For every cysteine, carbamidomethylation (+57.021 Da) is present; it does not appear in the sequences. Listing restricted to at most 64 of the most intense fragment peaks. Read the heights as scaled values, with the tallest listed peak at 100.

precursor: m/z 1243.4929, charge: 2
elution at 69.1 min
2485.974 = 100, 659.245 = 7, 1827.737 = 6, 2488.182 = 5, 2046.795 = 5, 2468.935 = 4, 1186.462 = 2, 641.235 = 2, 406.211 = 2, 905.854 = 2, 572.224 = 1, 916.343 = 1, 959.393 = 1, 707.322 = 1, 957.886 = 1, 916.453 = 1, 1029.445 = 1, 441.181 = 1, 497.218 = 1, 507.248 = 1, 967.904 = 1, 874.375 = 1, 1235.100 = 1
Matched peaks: 406.211 y(3) +CVK, 1827.737 y(15), 957.886 y(16)²⁺ +S, 1186.462 y(19)²⁺ +YYM, 441.181 b(4), 572.224 b(5) +M, 659.245 b(6) +S, 916.343 b(8) +PC, 905.854 y(15)-NH3²⁺, 641.235 b(6)-H2O, 2485.974 p
Plausible peptides:
* GGYYMSPCVLDNCTDDMTCVK - good
Modified residues: only the fixed ones
Molecular formula: C101H156N26O37S5
Calculated monoisotopic mass: 2484.9728 Da
Matched intensity: 84%
Backbone bonds with an ion: 6 of 20
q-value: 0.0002
Stretches of unproven order: P7-C8, V9-T18, C19-K21

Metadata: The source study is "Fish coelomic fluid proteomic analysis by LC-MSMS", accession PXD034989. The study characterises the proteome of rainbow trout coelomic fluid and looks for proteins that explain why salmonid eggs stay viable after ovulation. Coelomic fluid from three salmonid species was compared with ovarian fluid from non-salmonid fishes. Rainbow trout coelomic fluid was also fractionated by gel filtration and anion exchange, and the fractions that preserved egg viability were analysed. The peptides come from proteins digested with trypsin. The data come from timsTOF Pro.